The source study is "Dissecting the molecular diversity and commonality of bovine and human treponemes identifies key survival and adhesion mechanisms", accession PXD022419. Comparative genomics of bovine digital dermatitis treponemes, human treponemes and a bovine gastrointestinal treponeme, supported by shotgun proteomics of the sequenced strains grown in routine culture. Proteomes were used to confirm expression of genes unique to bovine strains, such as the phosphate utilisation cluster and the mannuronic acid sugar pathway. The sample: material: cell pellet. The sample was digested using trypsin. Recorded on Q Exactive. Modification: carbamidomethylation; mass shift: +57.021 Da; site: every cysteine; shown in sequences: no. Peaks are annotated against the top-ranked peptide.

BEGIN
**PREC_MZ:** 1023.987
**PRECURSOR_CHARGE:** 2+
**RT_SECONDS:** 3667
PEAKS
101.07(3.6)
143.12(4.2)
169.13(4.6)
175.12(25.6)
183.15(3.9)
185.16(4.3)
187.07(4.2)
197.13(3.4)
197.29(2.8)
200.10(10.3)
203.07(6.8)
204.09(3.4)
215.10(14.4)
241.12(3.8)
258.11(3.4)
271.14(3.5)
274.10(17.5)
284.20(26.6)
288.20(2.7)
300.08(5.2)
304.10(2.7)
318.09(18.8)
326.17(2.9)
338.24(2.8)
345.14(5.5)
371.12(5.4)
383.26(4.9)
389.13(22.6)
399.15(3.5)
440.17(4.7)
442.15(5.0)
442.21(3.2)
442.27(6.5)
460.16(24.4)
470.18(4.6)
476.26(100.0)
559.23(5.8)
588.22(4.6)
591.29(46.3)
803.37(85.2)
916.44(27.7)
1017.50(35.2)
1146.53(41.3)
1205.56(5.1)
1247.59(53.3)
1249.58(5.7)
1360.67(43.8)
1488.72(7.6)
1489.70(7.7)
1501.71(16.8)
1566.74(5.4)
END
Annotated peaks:
ion	m/z
y1	175.12
y2	288.20
y4	476.26
y5	591.29
y7	803.37
y8	916.44
y9	1017.50
y10	1146.53
y11	1247.59
y12	1360.67
y13	1488.72
b2	215.10
b6	559.23
b4-H2O	399.15
b5-H2O	470.18
int(DA)	187.07
int(AQ)	200.10
int(DS)	203.07
int(DAA)	258.11
int(AAQ)	271.14
int(SDA)	274.10
int(DSD-H2O)	300.08
int(DGM)	304.10
int(DSD)	318.09
int(LPD)	326.17
int(SDAA)	345.14
int(DSDA)	389.13
imm Q	101.07
Interpretation: VDSDAAQLTETLPDDGMIR - 99%
Modified residues: none
Elemental formula: C84H139N23O34S
Backbone bonds with an ion: 12 of 18
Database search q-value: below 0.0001
From protein: Methyl-accepting chemotaxis protein (HMPREF9195_00042, A0AA87THI4)
Residues: 243-261
Neutral mass: 2045.959 Da
Order not fixed by the main ion series: V1-D2, S3-A6, P13-D14, G16-M17